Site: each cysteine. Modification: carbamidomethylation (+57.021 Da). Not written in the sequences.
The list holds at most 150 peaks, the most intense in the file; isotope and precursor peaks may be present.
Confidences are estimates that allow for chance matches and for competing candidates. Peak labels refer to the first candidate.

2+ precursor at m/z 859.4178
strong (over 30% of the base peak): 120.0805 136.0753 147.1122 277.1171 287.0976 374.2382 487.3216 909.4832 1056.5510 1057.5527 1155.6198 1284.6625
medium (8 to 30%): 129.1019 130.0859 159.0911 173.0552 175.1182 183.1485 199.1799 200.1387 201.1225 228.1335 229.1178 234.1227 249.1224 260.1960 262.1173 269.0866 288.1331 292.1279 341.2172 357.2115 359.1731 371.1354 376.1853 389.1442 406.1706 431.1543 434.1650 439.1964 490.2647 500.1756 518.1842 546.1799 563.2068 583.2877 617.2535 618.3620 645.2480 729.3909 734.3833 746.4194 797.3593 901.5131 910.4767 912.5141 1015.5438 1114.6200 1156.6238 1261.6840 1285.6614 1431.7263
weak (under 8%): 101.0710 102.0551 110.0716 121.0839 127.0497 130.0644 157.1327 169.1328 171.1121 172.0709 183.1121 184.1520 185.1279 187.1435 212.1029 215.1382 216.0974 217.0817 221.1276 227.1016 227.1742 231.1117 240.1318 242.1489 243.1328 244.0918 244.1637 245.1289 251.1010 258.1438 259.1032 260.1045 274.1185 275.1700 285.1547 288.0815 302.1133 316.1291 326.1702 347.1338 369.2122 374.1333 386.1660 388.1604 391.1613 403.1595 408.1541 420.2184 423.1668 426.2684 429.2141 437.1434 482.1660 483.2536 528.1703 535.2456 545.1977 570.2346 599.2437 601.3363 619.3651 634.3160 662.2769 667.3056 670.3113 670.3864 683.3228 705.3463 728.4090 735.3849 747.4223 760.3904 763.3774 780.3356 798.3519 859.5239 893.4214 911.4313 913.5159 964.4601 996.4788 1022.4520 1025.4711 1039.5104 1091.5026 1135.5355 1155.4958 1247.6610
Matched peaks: [(101.0710, "immonium Q"), (102.0551, "immonium E"), (120.0805, "immonium F"), (121.0839, "immonium F isotope"), (129.1019, "y1-H2O"), (130.0859, "y1-NH3"), (136.0753, "immonium Y"), (147.1122, "y1"), (172.0709, "int(GN)"), (173.0552, "b2"), (200.1387, "int(LN-CO)"), (201.1225, "int(EV-CO)"), (228.1335, "int(LN)"), (229.1178, "int(EV)"), (234.1227, "int(NF-CO)"), (245.1289, "int(ML)"), (249.1224, "int(FE-CO)"), (259.1032, "a3"), (260.1045, "int(QM)"), (260.1960, "y2"), (262.1173, "int(NF)"), (269.0866, "b3-H2O"), (277.1171, "int(FE)"), (287.0976, "b3"), (292.1279, "int(YQ)"), (341.2172, "int(LNL)"), (357.2115, "y3-NH3"), (359.1731, "int(MLN)"), (374.2382, "y3"), (376.1853, "int(FEV)"), (391.1613, "int(NFE)"), (406.1706, "a4"), (423.1668, "int(YQM)"), (434.1650, "b4"), (439.1964, "int(FYQ)"), (487.3216, "y4"), (545.1977, "b5-H2O"), (546.1799, "b5-NH3"), (563.2068, "b5"), (570.2346, "int(FYQM)"), (601.3363, "y5-NH3"), (618.3620, "y5"), (619.3651, "y5 isotope"), (634.3160, "y10-NH3 2+"), (645.2480, "b6-NH3"), (662.2769, "b6"), (729.3909, "y6-NH3"), (746.4194, "y6"), (747.4223, "y6 isotope"), (909.4832, "y7"), (1056.5510, "y8"), (1057.5527, "y8 isotope"), (1155.6198, "y9"), (1156.6238, "y9 isotope"), (1284.6625, "y10"), (1285.6614, "y10 isotope"), (1431.7263, "y11")]
First choice: DGNFEVFYQMLNLK - very strong, 99%
Chemical formula: C79H116N18O23S
Calculated monoisotopic mass: 1716.8181 Da
Precursor mass error: +1.7 ppm
Bonds covered: 12 of 13
Measured neutral mass: 1716.821 Da
Stretches of unproven order: D1-G2

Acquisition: Metaproteogenomic study of filamentous chemosynthetic microbial biofilms at a shallow-water CO2/H2S gas vent, comparing a young biofilm (grown 4 days on glass slides) with an established filament community on rocks. One sample of each stage was analysed by label-free metaproteomics, with metagenomes used for protein identification. The protease used was trypsin.